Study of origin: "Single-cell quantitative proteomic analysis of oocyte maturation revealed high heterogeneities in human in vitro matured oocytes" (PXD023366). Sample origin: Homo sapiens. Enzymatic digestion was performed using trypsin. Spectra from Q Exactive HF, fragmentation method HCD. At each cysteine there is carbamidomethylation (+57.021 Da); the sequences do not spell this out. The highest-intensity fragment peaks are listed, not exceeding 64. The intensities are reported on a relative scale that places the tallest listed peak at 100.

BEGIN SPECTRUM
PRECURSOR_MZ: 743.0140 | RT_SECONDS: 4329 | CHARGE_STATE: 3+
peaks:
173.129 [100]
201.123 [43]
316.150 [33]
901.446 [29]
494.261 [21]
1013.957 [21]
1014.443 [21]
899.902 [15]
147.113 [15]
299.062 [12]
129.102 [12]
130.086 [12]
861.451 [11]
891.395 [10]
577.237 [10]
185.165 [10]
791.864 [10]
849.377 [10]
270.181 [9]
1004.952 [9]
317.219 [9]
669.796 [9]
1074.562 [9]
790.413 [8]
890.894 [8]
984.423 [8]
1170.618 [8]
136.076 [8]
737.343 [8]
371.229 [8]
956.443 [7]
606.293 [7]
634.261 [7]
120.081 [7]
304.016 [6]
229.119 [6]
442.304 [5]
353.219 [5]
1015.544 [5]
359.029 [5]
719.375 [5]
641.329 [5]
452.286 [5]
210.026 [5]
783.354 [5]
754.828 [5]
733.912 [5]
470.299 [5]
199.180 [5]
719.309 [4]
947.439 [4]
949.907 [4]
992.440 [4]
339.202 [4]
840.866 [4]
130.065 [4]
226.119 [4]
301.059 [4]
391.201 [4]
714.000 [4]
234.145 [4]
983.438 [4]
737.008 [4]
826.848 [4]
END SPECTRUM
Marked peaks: 147.113 is y1 | 317.219 is y3 | 606.293 is y5 | 719.375 is y6 | 790.413 is y7 | 861.451 is y8 | 1074.562 is y11 | 791.864 is y16^2 | 849.377 is y17^2 | 899.902 is y18^2 | 956.443 is y19^2 | 1013.957 is y20^2 | 714.000 is y21^3 | 201.123 is b2 | 316.150 is b3 | 129.102 is y1-18 | 130.086 is y1-17 | 783.354 is y16-17^2 | 840.866 is y17-17^2 | 890.894 is y18-18^2 | 891.395 is y18-17^2 | 947.439 is y19-18^2 | 1004.952 is y20-18^2 | 173.129 is a2 | 737.008 is p-18^3 | 737.343 is p-17^3 | 229.119 is int LD
Interpretation: SLDLTDNALGDGGVAALCEGLK with a calcium ion in place of two protons (+37.947 Da); the site is not settled
Posterior probability: 0.90
Species: Homo sapiens